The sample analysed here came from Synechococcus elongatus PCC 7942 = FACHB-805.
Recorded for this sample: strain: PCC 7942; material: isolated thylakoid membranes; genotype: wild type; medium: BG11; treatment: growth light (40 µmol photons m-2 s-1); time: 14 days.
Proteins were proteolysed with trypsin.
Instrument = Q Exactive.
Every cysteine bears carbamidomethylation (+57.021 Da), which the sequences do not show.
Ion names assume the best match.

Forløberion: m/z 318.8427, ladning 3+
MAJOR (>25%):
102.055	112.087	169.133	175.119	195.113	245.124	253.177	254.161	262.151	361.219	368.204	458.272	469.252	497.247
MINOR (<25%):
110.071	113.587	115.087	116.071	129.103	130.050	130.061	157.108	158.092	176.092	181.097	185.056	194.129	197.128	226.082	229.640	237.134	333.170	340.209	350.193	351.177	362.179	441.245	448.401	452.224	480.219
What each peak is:
mz,ion
175.119,y1 +R
262.151,y2 +S
361.219,y3 +V
458.272,y4 +P
229.640,y4²⁺
254.161,b2 +RP
368.204,b3 +N
497.247,b4 +E
157.108,y1-H2O
158.092,y1-NH3
245.124,y2-NH3
441.245,y4-NH3
237.134,b2-NH3
350.193,b3-H2O
176.092,b3-NH3²⁺
480.219,b4-NH3
340.209,a3
469.252,a4
169.133,internal-PV-CO
197.128,internal-PV
102.055,imm(E)
112.087,imm(R-NH3)
Putative peptide: RPNEPVSR 0.99
PTMs: none
Chemical formula: C39H67N15O13
Precursor error: +2.1 ppm
Stretches of unproven order: R1-P2